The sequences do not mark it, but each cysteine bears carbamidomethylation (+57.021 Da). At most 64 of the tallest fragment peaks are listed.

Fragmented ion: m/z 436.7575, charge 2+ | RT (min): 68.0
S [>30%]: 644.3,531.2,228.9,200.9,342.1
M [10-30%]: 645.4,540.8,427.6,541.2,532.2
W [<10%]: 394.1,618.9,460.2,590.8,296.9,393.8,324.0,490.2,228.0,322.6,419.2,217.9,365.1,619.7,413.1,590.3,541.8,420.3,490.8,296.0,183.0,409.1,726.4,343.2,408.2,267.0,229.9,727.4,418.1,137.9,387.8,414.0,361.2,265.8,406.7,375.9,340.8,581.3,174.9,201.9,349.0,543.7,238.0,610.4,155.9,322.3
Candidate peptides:
- DLIAELAK (prob. 0.60)
- EVLAEIAK (prob. 0.05)
Different peptides fit this precursor.
Fragment assignments, assuming the first:
a2	200.9
y2	217.9
b2	228.9
y6^2	322.6
b3-18	324.0
b3	342.1
b4	413.1
p-18^2	427.6
y4	460.2
y5	531.2
y5 iso1	532.2
y6	644.3
y6 iso1	645.4
b7	726.4

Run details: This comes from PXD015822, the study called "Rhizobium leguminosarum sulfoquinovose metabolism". Organism of origin: Rhizobium cf. leguminosarum. Experimental condition: material: whole cell lysate; treatment: sulfoquinovose. Enzyme: trypsin. Mass spectrometer LTQ Orbitrap Elite, fragmentation CID. Fragment m/z values are accurate only to about 0.5.